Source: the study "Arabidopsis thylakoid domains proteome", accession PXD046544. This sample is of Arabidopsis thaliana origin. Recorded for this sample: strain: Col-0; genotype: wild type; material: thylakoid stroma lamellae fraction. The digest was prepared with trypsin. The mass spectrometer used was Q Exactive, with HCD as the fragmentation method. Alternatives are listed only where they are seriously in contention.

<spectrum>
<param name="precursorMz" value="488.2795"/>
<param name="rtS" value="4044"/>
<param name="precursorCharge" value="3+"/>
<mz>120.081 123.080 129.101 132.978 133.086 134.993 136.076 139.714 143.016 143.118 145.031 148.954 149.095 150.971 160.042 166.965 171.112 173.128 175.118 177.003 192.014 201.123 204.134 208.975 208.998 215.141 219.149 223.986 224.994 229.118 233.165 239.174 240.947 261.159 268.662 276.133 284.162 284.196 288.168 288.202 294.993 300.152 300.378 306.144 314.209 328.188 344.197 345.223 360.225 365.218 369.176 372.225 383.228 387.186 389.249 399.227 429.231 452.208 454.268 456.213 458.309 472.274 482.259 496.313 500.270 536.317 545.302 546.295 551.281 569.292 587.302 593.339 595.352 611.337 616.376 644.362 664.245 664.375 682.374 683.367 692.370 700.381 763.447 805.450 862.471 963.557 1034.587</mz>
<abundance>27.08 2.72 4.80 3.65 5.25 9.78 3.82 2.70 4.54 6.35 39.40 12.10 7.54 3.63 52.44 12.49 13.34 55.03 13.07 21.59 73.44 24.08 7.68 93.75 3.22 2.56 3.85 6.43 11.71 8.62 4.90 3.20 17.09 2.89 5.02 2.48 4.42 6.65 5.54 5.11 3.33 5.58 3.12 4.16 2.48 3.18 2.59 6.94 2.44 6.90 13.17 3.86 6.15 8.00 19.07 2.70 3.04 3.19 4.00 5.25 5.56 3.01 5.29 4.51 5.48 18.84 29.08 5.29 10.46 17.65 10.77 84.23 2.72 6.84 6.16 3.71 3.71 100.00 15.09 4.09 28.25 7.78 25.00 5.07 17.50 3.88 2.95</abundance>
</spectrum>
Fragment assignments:
y1 +R 175.118
y2 +I 288.202
y3 +T 389.249
y4 +F 536.317
y4++ 268.662
y5 +G 593.339
y6 +A 664.375
y7 +V 763.447
y9 +SL 963.557
y10 +A 1034.587
b2 +TV 201.123
b3 +I 314.209
b4 +D 429.231
b5 +A 500.270
b6 +S 587.302
b7 +L 700.381
y3-NH3 372.225
y5-H2O++ 288.168
b5-H2O 482.259
b6-H2O 569.292
b7-H2O 682.374
a2 173.128
a5 472.274
internal VA-CO 143.118
internal VA 171.112
internal ID 229.118
internal AGF 276.133
internal LVA 284.196
internal IDA 300.152
internal GFT 306.144
internal VID 328.188
internal IDAS 387.186
imm(F) 120.081
Suggested sequence: TVIDASLVAGFTIR (prob. 0.99)
Modified residues: none
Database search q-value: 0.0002
Source protein: ATP synthase subunit delta, chloroplastic (ATPD, Q9SSS9)
Position in protein: 188-201
Organism: Arabidopsis thaliana
Residues whose order the peaks leave open: T1-V2